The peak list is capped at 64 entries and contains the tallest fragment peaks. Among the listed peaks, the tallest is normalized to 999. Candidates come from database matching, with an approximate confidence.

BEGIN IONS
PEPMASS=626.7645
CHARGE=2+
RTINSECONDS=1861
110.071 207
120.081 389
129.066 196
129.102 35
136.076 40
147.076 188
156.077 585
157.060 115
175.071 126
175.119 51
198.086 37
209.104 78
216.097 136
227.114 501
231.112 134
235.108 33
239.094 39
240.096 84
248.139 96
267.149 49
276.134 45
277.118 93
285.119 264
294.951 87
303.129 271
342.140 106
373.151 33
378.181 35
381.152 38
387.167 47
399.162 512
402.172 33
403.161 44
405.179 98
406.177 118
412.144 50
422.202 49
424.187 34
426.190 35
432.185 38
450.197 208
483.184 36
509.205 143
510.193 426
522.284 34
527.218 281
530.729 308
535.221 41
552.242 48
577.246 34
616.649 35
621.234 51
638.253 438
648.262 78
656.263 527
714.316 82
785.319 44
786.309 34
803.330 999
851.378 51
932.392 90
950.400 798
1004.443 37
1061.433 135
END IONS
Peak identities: 110.071 [imm(H)], 120.081 [imm(F)], 147.076 [a_2+], 156.077 [y_1+], 157.060 [b_2-H2O+], 175.071 [b_2+], 198.086 [int. SQ-H2O], 209.104 [y_2-H2O+], 216.097 [int. SQ], 227.114 [y_2+], 248.139 [int. QF-CO], 276.134 [int. QF], 277.118 [int. FE], 285.119 [b_3-H2O+], 303.129 [b_3+], 342.140 [y_3+], 381.152 [y_4-H2O+], 387.167 [int. FEQ-H2O], 399.162 [y_4+], 402.172 [y_7++], 405.179 [int. FEQ], 406.177 [int. FFE-H2O], 422.202 [a_4+], 424.187 [int. FFE], 432.185 [b_4-H2O+], 450.197 [b_4+], 509.205 [y_5-H2O+], 510.193 [y_5-NH3+], 527.218 [y_5+], 530.729 [y_9-H2O++], 552.242 [int. QFFE], 638.253 [y_6-H2O+], 656.263 [y_6+], 785.319 [y_7-H2O+], 786.309 [y_7-NH3+], 803.330 [y_7+], 932.392 [y_8-H2O+], 950.400 [y_8+], 1061.433 [y_9-NH3+]
Interpretation: SSQFFEQGDAH
Conf.: 99%
Mods: none
Theoretical neutral mass: 1251.5156 Da
Precursor error: -0.9 ppm
Share of listed intensity explained: 86%
Bonds covered: 9 of 10
Protein: Zinc finger protein 223 (ZNF223, Q9UK11)
Location: 121-131
Organism: Homo sapiens
Measured neutral mass: 1251.514 Da

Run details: Organism(s): Homo sapiens. The experiment used HCD for fragmentation.